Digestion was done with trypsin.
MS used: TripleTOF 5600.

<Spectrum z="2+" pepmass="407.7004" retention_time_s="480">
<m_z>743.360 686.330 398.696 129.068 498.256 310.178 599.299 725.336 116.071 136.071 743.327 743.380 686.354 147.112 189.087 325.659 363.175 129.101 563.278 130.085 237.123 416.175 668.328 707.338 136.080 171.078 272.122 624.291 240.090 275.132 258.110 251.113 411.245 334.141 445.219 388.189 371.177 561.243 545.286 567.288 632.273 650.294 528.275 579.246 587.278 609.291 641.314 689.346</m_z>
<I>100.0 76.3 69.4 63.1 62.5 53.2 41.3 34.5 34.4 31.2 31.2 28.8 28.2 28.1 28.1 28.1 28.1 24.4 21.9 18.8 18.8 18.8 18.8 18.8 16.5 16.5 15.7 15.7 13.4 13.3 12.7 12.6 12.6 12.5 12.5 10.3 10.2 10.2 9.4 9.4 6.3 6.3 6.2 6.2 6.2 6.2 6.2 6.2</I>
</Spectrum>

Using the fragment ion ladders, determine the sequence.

The precursor is at m/z 407.7004, its charge is 2+, and its neutral mass is 813.386 Da.

y ladder, starting at 19.018 for water plus a proton, read from the C-terminus:
y1 147.112: +128.094 = K
y2 310.178: +163.066 = Y
y4 498.256: +188.078 = maybe G + M, or S + T; order not shown
y5 599.299: +101.043 = T
y6 686.330: +87.031 = S
y7 743.360: +57.030 = G
Beyond the last y ion, up to the whole peptide (MH+): 71.03 = A

Together the steps give AGST(188.078 Da)YK, with each open stretch written as its mass.

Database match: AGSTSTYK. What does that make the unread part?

Gap 188.078 -> ST (188.080)
Calculated mass 813.387 Da; observed 813.386 Da.

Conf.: 99%
Assignments: y1 (147.112); y2 (310.178); y4 (498.256); y5 (599.299); y6 (686.330); y7 (743.360); b2 (129.068); y1-H2O (129.101); y1-NH3 (130.085); y6-H2O (668.328); y7-H2O (725.336); y7-H2O++ (363.175); b7-H2O (650.294); precursor-H2O++ (398.696); int(ST-H2O) (171.078); int(ST) (189.087)